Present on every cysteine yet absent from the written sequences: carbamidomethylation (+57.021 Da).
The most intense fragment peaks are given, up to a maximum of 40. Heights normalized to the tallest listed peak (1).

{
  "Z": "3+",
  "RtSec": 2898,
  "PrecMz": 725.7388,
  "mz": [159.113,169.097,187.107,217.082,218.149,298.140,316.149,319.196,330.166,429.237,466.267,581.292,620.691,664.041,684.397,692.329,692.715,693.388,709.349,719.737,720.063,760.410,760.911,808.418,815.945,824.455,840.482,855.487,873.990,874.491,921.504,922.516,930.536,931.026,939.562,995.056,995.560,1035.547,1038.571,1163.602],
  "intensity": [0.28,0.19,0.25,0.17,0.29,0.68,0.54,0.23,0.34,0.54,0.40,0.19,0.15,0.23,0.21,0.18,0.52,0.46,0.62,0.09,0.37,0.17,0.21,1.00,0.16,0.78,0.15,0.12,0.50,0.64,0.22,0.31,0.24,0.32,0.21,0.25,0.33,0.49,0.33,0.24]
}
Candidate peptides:
#1 VSELVKDKIQNLVQDFTAK (prob. 99%)
Mods: none
Theoretical neutral mass: 2174.1947 Da
Matched intensity: 87%
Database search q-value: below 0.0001
Protein match: Neuropeptide (NEZAVI_LOCUS15768, A0A9P0MZJ6)
Taxon: Nezara viridula
Neutral mass: 2174.195 Da
Order not shown by the fragments: D7-I9, A18-K19
Ion assignments:
808.418	y7
824.455	y14++
298.140	b3-H2O
874.491	y15++ isotope
709.349	y6
316.149	b3
429.237	b4
692.715	y18+++
873.990	y15++
1035.547	y9
466.267	y4
720.063	p-NH3+++
330.166	internal-SEL
1038.571	y18++
995.560	y17++ isotope
218.149	y2
159.113	a2
187.107	b2
995.056	y17++
930.536	y16++
1163.602	y10
319.196	y3
921.504	y8
684.397	b12++
760.911	y13++ isotope
581.292	y5
169.097	b2-H2O
692.329	y6-NH3
760.410	y13++
217.082	internal-SE
815.945	y14-NH3++
620.691	y16+++
719.737	p-H2O+++

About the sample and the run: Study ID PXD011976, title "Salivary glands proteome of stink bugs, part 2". Biological source: Nezara viridula. Recorded for this sample: material: salivary glands; sex and stage: mature female; extract: soluble protein extract, trypsin digest. Enzyme used for proteolysis: trypsin. MS instrument: Q Exactive Plus.